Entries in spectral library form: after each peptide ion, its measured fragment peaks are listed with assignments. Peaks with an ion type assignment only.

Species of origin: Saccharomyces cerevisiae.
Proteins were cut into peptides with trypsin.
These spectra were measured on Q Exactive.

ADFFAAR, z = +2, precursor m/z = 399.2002
120.081(100.0) Imm-F
159.076(16.9) a_2
175.118(21.5) y_1
187.071(7.6) b_2
229.129(4.6) y_2-17
267.149(13.4) int FF-28
295.146(5.5) int FF
317.193(37.5) y_3
464.262(48.3) y_4
611.330(26.4) y_5
726.349(5.9) y_6
P(correct): 0.99

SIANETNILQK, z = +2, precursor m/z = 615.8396
86.097(42.7) Imm-L/I
87.056(11.6) Imm-N
101.072(4.0) Imm-Q
102.055(2.0) Imm-E
129.102(15.8) y_1-18
130.086(7.8) y_1-17
147.113(16.6) y_1
158.093(1.5) int AN-28
173.129(100.0) a_2
186.087(7.3) int AN
199.181(5.4) int IL-28
201.123(35.2) b_2
216.098(4.4) int TN
226.083(1.2) int NE-18
227.176(1.9) int IL
228.135(1.5) int NI
242.150(5.6) int LQ
244.094(4.0) int NE
254.151(1.0) b_3-18
257.162(4.8) y_2-18
258.144(10.4) y_2-17
272.159(6.1) b_3
275.172(7.1) y_2
315.131(3.8) int ANE
329.182(2.0) int TNI
388.256(14.9) y_3
501.343(4.3) y_4
515.248(1.1) b_5
598.288(1.3) b_6-18
716.433(16.1) y_6
827.458(1.2) y_7-18
845.477(9.8) y_7
959.517(12.8) y_8
1013.532(5.2) y_9-17
1030.553(32.2) y_9
P(correct): 0.99

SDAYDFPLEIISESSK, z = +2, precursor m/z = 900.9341
129.102(14.6) y_1-18
130.086(8.2) y_1-17
136.075(40.0) Imm-Y
147.112(11.5) y_1
203.065(24.8) b_2
207.112(6.6) int AY-28
235.108(9.0) int AY
274.103(53.2) b_3
340.186(11.4) int PLE
350.134(24.8) int DAY
453.270(11.6) int PLEI
465.161(7.2) int DAYD
537.252(34.3) y_5
650.335(13.1) y_6
763.422(13.7) y_7
1102.596(100.0) y_10
1249.667(14.4) y_11
1364.693(10.7) y_12
P(correct): 0.99

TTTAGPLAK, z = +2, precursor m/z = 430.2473
70.066(75.0) Imm-P
74.061(16.6) a_1
84.081(77.3) Imm-K-17
86.097(100.0) Imm-L/I
101.107(5.0) Imm-K
129.102(73.6) y_1-18
130.086(25.0) y_1-17
147.113(34.0) y_1
175.107(8.2) a_2
185.091(7.3) b_2-18
200.139(8.0) y_2-18
201.123(8.3) y_2-17
203.101(6.7) b_2
218.150(10.6) y_2
485.309(8.3) y_5
556.346(7.4) y_6
657.392(8.9) y_7
P(correct): 0.98

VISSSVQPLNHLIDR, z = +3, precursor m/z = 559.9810
147.076(2.5) int SS-28
159.112(4.2) int SV-28
169.097(3.3) int SV-18
173.128(2.9) int IS-28
175.071(3.6) int SS
175.119(22.1) y_1
183.149(4.6) int PL-28
185.164(91.2) a_2
187.107(9.2) int SV
199.180(10.0) int LI-28
201.123(3.9) int IS
211.143(3.8) int PL
213.159(20.7) b_2
227.176(4.6) int LI
228.133(9.4) int VQ
244.092(26.4) int SSS-18
262.102(5.3) int SSS
297.154(3.5) int SVQ-18
300.192(3.4) b_3
315.165(12.4) int SVQ
361.172(3.5) int SSSV
403.230(9.4) y_3
489.279(16.6) y_8^2
516.311(11.7) y_4
544.302(12.4) y_9-18^2
544.799(20.1) y_9-17^2
573.323(54.1) b_6
653.377(8.3) y_5
733.389(3.6) y_13^2
767.410(12.3) y_6
880.498(4.9) y_7
960.519(3.3) y_8-17
977.548(100.0) y_8
1088.578(10.0) y_9-17
1105.611(16.2) y_9
P(correct): 0.99